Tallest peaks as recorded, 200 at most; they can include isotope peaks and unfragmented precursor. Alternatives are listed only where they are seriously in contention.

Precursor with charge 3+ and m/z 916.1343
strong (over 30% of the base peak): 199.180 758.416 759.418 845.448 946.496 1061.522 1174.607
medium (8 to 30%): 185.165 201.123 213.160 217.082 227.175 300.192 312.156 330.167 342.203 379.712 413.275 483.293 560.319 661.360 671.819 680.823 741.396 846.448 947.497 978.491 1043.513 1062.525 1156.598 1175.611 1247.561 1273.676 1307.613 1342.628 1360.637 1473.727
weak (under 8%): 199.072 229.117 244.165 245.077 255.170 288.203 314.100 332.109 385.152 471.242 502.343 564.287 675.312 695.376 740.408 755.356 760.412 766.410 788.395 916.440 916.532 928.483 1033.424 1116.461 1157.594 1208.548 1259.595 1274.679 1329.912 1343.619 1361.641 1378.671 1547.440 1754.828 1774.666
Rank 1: LLDESQSGKWDTIVLDTSPTGNTLR
Reliability: near certain
Precursor error: -0.4 ppm | Explained intensity: 76% | Backbone bonds with an ion: 14 of 24 | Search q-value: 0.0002
Matched peaks: 288.203 y2+ +LR, 560.319 y5+ +GNT, 661.360 y6+ +T, 758.416 y7+ +P, 379.712 y7++, 845.448 y8+ +S, 946.496 y9+ +T, 1061.522 y10+ +D, 1174.607 y11+ +L, 1273.676 y12+ +V, 227.175 b2+ +LL, 342.203 b3+ +D, 471.242 b4+ +E, 1259.595 b11+, 1360.637 b12+ +T, 680.823 b12++, 1473.727 b13+ +I, 1043.513 b19++, 740.408 y7-H2O+, 741.396 y7-NH3+, 928.483 y9-H2O+, 1156.598 y11-H2O+, 755.356 b7-H2O+, 1342.628 b12-H2O+, 671.819 b12-H2O++, 199.180 a2+, 185.165 int(IV-CO), 199.072 int(ES-H2O), 213.160 int(IV), 217.082 int(ES), 229.117 int(LD), 245.077 int(DE), 312.156 int(DTI-H2O), 314.100 int(DES-H2O), 330.167 int(DTI), 332.109 int(DES), 759.418 y7+ 13C, 846.448 y8+ 13C, 947.497 y9+ 13C, 1062.525 y10+ 13C, 1157.594 y11-H2O+ 13C, 1175.611 y11+ 13C, 1274.679 y12+ 13C, 1361.641 b12+ 13C
Apparently also in the isolation window: SLVLIVDDPDAPDPAAPK, 2+, precursor 916.99. Ions: 201.123 b2+, 244.165 y2+, 300.192 b3+, 413.275 b4+, 483.293 y5+, 695.376 y7+, 766.410 y8+, 978.491 y10+, 1208.548 y12+, 1307.613 y13+

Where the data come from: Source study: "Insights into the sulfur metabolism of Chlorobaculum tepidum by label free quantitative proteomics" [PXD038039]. The sample was sourced from Chlorobaculum tepidum TLS. Recorded for this sample: material: extracellular sulfur globules; time: 40 hours post incubation. Cleavage enzyme: trypsin. The fragments were produced by HCD.